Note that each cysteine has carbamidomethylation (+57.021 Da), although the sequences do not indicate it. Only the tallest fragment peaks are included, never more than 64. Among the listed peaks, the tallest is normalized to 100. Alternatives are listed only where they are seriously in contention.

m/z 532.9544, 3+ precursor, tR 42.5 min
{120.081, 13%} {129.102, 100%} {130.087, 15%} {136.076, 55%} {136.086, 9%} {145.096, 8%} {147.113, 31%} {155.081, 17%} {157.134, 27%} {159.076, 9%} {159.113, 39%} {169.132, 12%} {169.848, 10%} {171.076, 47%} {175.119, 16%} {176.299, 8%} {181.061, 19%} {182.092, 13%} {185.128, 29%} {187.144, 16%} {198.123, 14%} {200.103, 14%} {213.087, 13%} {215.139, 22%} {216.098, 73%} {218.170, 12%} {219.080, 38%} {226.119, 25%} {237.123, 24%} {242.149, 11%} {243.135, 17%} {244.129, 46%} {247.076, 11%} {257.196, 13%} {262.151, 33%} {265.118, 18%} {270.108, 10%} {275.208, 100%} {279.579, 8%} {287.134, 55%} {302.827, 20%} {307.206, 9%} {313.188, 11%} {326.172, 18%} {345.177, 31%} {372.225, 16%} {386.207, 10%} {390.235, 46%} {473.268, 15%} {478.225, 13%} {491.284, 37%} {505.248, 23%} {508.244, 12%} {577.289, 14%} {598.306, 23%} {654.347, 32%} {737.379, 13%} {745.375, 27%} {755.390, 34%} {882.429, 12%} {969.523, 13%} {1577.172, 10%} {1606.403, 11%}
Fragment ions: [(129.102, "y1-H2O"), (130.087, "y1-NH3"), (136.076, "Imm-Y"), (147.113, "y1"), (159.113, "a2"), (257.196, "y2-H2O"), (275.208, "y2"), (287.134, "int. SQA"), (313.188, "int. QAL"), (345.177, "int. TN(deam)K"), (372.225, "y3-H2O"), (386.207, "b4"), (390.235, "y3"), (473.268, "y4-H2O"), (491.284, "y4"), (508.244, "int. YTN(deam)K"), (654.347, "y5"), (737.379, "y6-H2O"), (755.390, "y6"), (969.523, "y8")]
Candidate sequences:
  VSQALETLTYTN(deam)KK: secure
Theoretical neutral mass: 1595.8407 Da | Precursor error: +0.4 ppm | Intensity explained: 45% | Bond coverage: 8 of 13 | Protein: Large ribosomal subunit protein uL22 (rplV, B4F1I9) | Residues: 29-42 | Species: Proteus mirabilis | Neutral mass: 1595.841 Da

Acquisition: Species in the dataset: Candida albicans and Proteus mirabilis HI4320. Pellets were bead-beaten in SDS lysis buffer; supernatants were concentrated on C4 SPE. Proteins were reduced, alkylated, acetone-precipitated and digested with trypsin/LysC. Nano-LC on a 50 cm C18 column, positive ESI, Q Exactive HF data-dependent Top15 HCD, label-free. Digestion of the proteins employed trypsin. Run on Q Exactive HF.